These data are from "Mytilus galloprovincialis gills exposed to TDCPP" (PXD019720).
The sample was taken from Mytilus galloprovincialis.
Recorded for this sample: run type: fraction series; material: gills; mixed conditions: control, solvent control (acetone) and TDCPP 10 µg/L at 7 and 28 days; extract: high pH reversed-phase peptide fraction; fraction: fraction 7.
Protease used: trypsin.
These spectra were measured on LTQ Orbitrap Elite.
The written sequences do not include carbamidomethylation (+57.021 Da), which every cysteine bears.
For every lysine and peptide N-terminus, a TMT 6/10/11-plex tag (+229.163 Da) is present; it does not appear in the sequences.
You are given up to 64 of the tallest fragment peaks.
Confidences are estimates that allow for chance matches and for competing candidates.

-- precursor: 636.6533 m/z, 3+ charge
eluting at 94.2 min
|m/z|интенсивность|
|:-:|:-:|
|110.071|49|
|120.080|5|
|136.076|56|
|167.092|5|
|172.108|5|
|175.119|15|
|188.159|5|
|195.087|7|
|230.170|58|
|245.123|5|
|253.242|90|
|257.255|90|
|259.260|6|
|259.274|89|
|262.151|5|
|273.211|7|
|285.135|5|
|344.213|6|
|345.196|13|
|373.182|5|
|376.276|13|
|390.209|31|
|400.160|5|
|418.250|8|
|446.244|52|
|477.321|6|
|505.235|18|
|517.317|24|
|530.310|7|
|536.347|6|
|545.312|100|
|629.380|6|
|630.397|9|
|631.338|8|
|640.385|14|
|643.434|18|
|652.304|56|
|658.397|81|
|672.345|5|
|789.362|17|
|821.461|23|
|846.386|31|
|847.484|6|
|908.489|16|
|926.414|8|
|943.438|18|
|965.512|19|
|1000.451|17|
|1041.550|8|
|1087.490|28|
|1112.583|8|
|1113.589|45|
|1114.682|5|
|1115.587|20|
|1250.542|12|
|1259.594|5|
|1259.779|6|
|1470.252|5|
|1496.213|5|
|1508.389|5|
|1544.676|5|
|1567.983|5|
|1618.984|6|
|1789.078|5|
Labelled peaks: b3+ 545.31, b4+ 658.40, whole tag 230.17, y5+ 652.30, Imm-Y 136.08, b2+ 446.24, Imm-H 110.07, y7+ 846.39, y3+ 390.21, y10+ 1087.49, a3+ 517.32, b5+ 821.46, b7+ 965.51, y8+ 943.44, y4+ 505.24, y9+ 1000.45, y6+ 789.36, b6+ 908.49, y1+ 175.12, b4-H2O+ 640.39, b1+ 345.20, y11+ 1250.54, a4+ 630.40, y8-NH3+ 926.41, a2+ 418.25, int(GH) 195.09, int(GH-CO) 167.09, y2+ 262.15, y2-NH3+ 245.12, int(HF) 285.14, y3-NH3+ 373.18, Imm-F 120.08, int(HFD) 400.16
ID: DTVLYSGPGHFDQSR
Match probability: 0.99
PTMs: only the fixed ones
Elemental formula: C81[13C]4H127N22[15N]O27
Calculated monoisotopic mass: 1906.9376 Da
Matched intensity: 62%
Bond coverage: 14 of 14
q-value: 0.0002
Protein: Uncharacterized protein (MGAL_10B055846, A0A8B6FNK9)
Observed mass: 1906.938 Da